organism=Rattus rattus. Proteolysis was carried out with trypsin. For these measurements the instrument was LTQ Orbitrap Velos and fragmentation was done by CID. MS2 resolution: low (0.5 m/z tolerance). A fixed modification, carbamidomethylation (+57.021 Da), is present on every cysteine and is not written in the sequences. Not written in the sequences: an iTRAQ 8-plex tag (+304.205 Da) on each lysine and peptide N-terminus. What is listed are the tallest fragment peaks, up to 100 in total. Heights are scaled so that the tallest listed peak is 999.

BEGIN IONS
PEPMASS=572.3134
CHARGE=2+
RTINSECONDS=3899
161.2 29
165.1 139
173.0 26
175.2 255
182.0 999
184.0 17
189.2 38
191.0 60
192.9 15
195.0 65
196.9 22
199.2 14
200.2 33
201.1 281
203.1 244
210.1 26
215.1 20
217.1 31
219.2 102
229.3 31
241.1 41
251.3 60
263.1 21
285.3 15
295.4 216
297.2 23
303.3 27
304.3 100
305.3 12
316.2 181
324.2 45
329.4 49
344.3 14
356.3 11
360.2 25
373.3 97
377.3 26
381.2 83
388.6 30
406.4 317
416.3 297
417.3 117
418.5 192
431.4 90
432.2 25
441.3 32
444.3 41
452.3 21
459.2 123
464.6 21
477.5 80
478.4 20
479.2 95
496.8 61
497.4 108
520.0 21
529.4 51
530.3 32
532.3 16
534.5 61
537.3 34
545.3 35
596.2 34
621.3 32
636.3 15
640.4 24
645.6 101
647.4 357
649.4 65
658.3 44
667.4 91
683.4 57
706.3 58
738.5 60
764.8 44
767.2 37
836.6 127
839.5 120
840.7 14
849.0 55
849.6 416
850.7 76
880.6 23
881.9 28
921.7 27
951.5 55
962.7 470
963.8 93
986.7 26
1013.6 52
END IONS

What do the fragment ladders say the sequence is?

Given a precursor m/z of 572.3134 and a charge of 2+, the neutral mass equals 1142.612 Da.

Here is the y series, read from the C-terminus and starting from water plus a proton (19.018):
y1 182.0: +163.0 = Y
y2 295.4: +113.4 = L/I
y4 497.4: +202.0 = maybe A + M, or D + S, or T + T; order not shown
y6 667.4: +170.0 = maybe A + V, or G + L/I; order not shown
y7 738.5: +71.1 = A
From: last y ion; to: whole peptide (MH+); difference: 405.1 = T with the terminal +304.21

Stepping through the b ions from the N-terminus, beginning from a proton (1.007):
b1 406.4: +405.4 = T with the terminal +304.21
b2 477.5: +71.1 = A
b3 534.5: +57.0 = G
b4 647.4: +112.9 = L/I
b6 849.6: +202.2 = maybe A + M, or D + S, or T + T; order not shown
b7 962.7: +113.1 = L/I
What is left from the last b ion to MH+ less water: 162.9 = Y

Together the steps give TAGL<gap 202.2>LY, with each open stretch written as its mass. Leu and Ile weigh the same, so both are written L.

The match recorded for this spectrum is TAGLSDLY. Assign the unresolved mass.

SD accounts for the 202.2 gap (calc. 202.059).
Its calculated mass is 1142.613 Da, and the precursor gives 1142.612.

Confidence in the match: 0.98
Annotation: 182.0 = y1, 962.7 = b7, 849.6 = b6, 647.4 = b4, 406.4 = b1, 295.4 = y2, 459.2 = b2-H2O, 497.4 = y4, 479.2 = y4-H2O, 963.8 = b7 13C, 667.4 = y6, 477.5 = b2, 850.7 = b6 13C, 649.4 = y6-H2O, 534.5 = b3, 738.5 = y7, 478.4 = b2 13C